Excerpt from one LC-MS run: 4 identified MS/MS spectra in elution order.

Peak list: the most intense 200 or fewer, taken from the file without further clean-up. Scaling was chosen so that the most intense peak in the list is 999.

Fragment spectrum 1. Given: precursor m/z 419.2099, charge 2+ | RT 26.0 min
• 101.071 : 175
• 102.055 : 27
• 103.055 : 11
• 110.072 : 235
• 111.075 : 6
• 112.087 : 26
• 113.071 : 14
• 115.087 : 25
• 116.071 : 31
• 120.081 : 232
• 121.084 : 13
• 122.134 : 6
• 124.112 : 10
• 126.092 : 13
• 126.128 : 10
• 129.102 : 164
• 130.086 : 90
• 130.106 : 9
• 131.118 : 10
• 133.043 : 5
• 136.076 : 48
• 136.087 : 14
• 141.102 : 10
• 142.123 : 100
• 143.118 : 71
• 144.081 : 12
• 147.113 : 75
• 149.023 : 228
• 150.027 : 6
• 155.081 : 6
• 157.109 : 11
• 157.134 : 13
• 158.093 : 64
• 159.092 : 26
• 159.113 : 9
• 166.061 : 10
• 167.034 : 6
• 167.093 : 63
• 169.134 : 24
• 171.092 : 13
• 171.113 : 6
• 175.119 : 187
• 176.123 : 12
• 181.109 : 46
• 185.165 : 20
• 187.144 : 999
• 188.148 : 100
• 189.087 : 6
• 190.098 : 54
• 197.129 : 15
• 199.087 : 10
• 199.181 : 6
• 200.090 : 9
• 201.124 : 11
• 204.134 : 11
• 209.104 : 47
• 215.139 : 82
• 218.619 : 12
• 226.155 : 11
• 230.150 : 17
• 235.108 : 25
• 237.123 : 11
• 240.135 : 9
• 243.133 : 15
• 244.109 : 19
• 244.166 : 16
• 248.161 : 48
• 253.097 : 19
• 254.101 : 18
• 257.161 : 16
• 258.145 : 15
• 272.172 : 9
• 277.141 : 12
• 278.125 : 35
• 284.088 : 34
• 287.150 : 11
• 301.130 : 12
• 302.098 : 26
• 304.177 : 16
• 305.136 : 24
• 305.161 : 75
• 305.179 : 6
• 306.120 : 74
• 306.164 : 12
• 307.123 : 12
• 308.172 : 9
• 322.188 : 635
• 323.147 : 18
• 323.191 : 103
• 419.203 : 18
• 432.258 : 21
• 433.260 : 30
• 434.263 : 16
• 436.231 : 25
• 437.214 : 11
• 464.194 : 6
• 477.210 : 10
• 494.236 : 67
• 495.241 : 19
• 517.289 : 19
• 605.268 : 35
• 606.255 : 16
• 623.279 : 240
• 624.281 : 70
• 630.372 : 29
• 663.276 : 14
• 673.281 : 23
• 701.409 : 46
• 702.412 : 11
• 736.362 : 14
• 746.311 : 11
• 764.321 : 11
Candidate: TIEGDFR - 99%
Mods: none | Neutral mass: 836.405 Da | Order not shown by the fragments: none
Labelled peaks: 175.12 y1, 322.19 y2, 437.21 y3, 494.24 y4, 623.28 y5, 736.36 y6, 215.14 b2, 157.11 y1-H2O, 158.09 y1-NH3, 304.18 y2-H2O, 305.16 y2-NH3, 419.20 y3-H2O, 477.21 y4-NH3, 605.27 y5-H2O, 606.26 y5-NH3, 197.13 b2-H2O, 187.14 a2, 243.13 int. IE, 284.09 int. EGD-H2O, 302.10 int. EGD, 102.06 immonium E, 112.09 immonium R-NH3, 120.08 immonium F, 121.08 immonium F M+1, 176.12 y1 M+1, 188.15 a2 M+1, 305.18 y2-H2O M+1, 306.16 y2-NH3 M+1, 323.19 y2 M+1, 495.24 y4 M+1, 624.28 y5 M+1

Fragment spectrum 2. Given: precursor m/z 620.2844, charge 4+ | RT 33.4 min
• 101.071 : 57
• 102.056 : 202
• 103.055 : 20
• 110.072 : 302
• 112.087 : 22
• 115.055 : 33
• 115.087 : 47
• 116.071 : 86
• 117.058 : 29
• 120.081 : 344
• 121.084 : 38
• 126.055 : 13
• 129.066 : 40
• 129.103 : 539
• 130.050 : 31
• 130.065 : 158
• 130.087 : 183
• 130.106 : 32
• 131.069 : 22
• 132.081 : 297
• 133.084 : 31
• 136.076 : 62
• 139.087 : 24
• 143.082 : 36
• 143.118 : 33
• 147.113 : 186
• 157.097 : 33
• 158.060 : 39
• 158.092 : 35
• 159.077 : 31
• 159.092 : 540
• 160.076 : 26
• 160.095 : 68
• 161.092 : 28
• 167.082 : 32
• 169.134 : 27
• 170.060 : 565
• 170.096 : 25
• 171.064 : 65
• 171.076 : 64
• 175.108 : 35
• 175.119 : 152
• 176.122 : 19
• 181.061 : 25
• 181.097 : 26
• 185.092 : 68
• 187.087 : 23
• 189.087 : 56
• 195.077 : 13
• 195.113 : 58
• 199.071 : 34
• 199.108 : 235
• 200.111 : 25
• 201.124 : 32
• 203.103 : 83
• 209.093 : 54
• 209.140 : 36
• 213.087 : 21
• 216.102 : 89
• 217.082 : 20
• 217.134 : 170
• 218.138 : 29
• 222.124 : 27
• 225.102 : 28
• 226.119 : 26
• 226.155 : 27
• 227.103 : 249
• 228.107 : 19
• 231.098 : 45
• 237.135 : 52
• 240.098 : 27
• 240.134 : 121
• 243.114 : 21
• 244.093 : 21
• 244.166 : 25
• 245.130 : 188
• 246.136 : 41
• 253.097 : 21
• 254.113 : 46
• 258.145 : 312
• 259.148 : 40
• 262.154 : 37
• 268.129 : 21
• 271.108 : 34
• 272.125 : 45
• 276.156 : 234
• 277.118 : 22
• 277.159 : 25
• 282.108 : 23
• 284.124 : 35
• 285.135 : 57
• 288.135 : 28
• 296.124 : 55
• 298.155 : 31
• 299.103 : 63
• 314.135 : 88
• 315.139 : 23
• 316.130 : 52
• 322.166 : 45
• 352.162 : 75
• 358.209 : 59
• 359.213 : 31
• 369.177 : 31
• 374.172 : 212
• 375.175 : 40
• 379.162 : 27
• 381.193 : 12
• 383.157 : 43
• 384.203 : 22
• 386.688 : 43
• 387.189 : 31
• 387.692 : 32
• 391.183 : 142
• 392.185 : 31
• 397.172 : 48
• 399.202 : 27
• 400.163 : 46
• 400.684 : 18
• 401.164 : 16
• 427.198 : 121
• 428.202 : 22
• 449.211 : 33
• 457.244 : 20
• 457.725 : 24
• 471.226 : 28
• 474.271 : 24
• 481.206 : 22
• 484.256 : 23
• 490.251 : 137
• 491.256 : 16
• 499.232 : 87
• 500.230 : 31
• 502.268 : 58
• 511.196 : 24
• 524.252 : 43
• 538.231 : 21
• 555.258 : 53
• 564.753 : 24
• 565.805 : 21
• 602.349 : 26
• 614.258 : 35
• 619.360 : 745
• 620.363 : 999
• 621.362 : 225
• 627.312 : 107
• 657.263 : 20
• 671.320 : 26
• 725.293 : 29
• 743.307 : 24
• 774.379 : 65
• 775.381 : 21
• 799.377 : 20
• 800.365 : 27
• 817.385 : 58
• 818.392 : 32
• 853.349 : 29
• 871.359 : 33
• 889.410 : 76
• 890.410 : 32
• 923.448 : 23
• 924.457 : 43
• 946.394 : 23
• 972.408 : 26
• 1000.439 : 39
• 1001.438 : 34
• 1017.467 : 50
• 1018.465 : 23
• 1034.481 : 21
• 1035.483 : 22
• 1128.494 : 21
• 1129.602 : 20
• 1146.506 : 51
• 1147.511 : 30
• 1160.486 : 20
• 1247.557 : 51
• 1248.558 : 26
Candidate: WEKPFEPESTTEQDFHVDEK - 99%
Mods: none | Neutral mass: 2477.108 Da | Order not shown by the fragments: W1-E2, K3-E6, E8-T10
Labelled peaks: 147.11 y1, 276.16 y2, 391.18 y3, 490.25 y4, 627.31 y5, 774.38 y6, 889.41 y7, 1017.47 y8, 1146.51 y9, 1247.56 y10, 316.13 b2, 817.39 b6, 457.73 b7 2+, 129.10 y1-H2O, 130.09 y1-NH3, 258.15 y2-H2O, 187.09 y3-H2O 2+, 1000.44 y8-NH3, 1128.49 y9-H2O, 564.75 y9-H2O 2+, 427.20 b3-NH3, 524.25 b4-NH3, 671.32 b5-NH3, 799.38 b6-H2O, 800.37 b6-NH3, 400.68 b6-NH3 2+, 449.21 b7-NH3 2+, 288.14 a2, 296.12 int. PES-H2O, 314.14 int. PES, 352.16 int. HVD, 374.17 int. PFE, 384.20 int. FHV, 400.16 int. DFH, 471.23 int. PFEP, 481.21 int. HVDE, 499.23 int. DFHV, 502.27 int. EKPF, 101.07 immonium Q, 102.06 immonium E, 110.07 immonium H, 120.08 immonium F, 159.09 immonium W, 121.08 immonium F M+1, 160.10 immonium W M+1, 259.15 y2-H2O M+1, 277.16 y2 M+1, 315.14 int. PES M+1, 375.18 int. PFE M+1, 392.19 y3 M+1, 401.16 int. DFH M+1, 428.20 b3-NH3 M+1, 491.26 y4 M+1, 500.23 int. DFHV M+1, 775.38 y6 M+1, 818.39 b6 M+1, 890.41 y7 M+1, 1001.44 y8-NH3 M+1, 1018.47 y8 M+1, 1147.51 y9 M+1, 1248.56 y10 M+1

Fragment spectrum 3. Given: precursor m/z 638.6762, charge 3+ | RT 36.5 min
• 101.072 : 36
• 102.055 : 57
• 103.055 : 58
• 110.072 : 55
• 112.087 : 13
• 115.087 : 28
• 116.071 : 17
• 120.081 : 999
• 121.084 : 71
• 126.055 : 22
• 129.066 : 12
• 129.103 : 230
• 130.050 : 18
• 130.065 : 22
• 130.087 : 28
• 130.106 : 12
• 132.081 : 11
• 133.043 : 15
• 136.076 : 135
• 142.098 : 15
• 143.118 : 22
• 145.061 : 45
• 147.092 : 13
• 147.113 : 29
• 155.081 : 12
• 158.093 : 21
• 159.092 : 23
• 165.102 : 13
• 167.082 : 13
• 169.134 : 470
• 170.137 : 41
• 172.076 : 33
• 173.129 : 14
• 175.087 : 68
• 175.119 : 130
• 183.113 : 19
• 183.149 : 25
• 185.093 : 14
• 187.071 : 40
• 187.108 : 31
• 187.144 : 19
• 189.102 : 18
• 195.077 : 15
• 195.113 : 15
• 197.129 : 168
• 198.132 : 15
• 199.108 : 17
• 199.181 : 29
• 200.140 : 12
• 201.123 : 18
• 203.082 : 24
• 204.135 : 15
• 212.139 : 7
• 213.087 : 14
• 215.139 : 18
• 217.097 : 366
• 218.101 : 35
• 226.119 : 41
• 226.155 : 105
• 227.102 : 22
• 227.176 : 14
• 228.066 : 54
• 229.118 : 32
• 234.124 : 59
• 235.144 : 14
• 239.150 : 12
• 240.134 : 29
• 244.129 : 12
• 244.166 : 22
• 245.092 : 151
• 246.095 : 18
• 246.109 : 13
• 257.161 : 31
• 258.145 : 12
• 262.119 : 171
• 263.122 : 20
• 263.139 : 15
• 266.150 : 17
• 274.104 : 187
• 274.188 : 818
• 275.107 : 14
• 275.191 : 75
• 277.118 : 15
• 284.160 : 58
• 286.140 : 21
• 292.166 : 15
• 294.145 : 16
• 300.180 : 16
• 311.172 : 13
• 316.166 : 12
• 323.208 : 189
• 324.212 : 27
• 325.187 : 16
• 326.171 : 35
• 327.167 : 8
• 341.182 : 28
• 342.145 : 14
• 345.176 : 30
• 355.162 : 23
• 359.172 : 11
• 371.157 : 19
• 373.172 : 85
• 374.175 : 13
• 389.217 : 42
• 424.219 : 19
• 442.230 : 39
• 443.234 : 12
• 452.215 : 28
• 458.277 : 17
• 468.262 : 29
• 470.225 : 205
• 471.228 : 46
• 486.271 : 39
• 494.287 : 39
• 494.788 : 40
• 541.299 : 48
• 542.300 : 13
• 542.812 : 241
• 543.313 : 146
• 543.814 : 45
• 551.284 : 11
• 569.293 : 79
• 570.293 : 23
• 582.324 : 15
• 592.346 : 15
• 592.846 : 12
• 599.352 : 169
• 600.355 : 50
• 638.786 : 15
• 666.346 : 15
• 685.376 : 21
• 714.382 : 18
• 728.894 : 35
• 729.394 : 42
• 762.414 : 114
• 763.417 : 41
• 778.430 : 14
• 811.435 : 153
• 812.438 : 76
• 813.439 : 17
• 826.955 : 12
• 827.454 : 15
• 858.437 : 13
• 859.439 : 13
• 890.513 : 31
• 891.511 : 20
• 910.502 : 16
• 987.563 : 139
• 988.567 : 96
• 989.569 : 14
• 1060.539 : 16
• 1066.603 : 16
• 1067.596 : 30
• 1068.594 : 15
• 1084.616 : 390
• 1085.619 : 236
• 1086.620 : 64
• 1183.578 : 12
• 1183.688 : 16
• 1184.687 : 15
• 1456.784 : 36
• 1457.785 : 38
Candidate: FNPVSGEVPPKYPLDVR - 99%
Mods: none | Neutral mass: 1913.007 Da | Order not shown by the fragments: F1-N2, G6-E7, P13-L14
Labelled peaks: 175.12 y1, 274.19 y2, 389.22 y3, 195.11 y3 2+, 599.35 y5, 300.18 y5 2+, 762.41 y6, 890.51 y7, 987.56 y8, 494.29 y8 2+, 1084.62 y9, 542.81 y9 2+, 1183.69 y10, 592.35 y10 2+, 685.38 y12 2+, 1456.78 y13, 728.89 y13 2+, 778.43 y14 2+, 826.96 y15 2+, 262.12 b2, 359.17 b3, 158.09 y1-NH3, 257.16 y2-NH3, 582.32 y5-NH3, 1066.60 y9-H2O, 1067.60 y9-NH3, 245.09 b2-NH3, 342.15 b3-NH3, 234.12 a2, 145.06 int. SG, 169.13 int. PV-CO, 187.07 int. GE, 187.11 int. VS, 197.13 int. PV, 201.12 int. EV-CO, 226.12 int. VSG-H2O, 226.16 int. PK, 229.12 int. EV, 244.13 int. VSG, 266.15 int. PVS-H2O, 274.10 int. SGE, 284.16 int. PVS, 286.14 int. GEV, 292.17 int. KY, 311.17 int. NPV, 323.21 int. PPK, 326.17 int. EVP, 341.18 int. PVSG, 373.17 int. VSGE, 470.23 int. PVSGE, 486.27 int. PPKY, 569.29 int. PVSGEV, 714.38 int. PKYPLD, 102.06 immonium E, 112.09 immonium R-NH3, 120.08 immonium F, 136.08 immonium Y, 121.08 immonium F M+1, 170.14 int. PV-CO M+1, 198.13 int. PV M+1, 246.10 b2-NH3 M+1, 263.12 b2 M+1, 275.11 int. SGE M+1, 275.19 y2 M+1, 324.21 int. PPK M+1, 374.18 int. VSGE M+1, 471.23 int. PVSGE M+1, 494.79 y8 2+ M+1, 543.31 y9 2+ M+1, 543.81 y9 2+ M+2, 570.29 int. PVSGEV M+1, 592.85 y10 2+ M+1, 600.36 y5 M+1, 729.39 y13 2+ M+1, 763.42 y6 M+1, 827.45 y15 2+ M+1, 891.51 y7 M+1, 988.57 y8 M+1, 989.57 y8 M+2, 1068.59 y9-NH3 M+1, 1085.62 y9 M+1, 1086.62 y9 M+2, 1184.69 y10 M+1, 1457.79 y13 M+1

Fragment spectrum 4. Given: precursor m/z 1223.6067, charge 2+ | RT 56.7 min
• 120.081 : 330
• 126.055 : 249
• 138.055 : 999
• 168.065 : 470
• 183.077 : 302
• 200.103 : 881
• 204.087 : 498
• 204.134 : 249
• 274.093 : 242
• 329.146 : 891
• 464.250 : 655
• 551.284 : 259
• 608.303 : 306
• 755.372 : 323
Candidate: AQEIFGSDENLVFQLFGSPYGK - 90%
Mods: none | Neutral mass: 2445.199 Da | Order not shown by the fragments: A1-Q2, I4-L15, P19-Y20, G21-K22
Labelled peaks: 204.13 y2, 464.25 y4, 551.28 y5, 608.30 y6, 755.37 y7, 200.10 b2, 329.15 b3, 183.08 b2-NH3, 120.08 immonium F

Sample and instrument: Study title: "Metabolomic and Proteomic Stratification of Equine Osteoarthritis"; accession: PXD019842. The sample was sourced from Equus caballus. The sample: material: synovial fluid; extract: native (no depletion). Protein digestion was performed with trypsin. Acquisition was done on Q Exactive.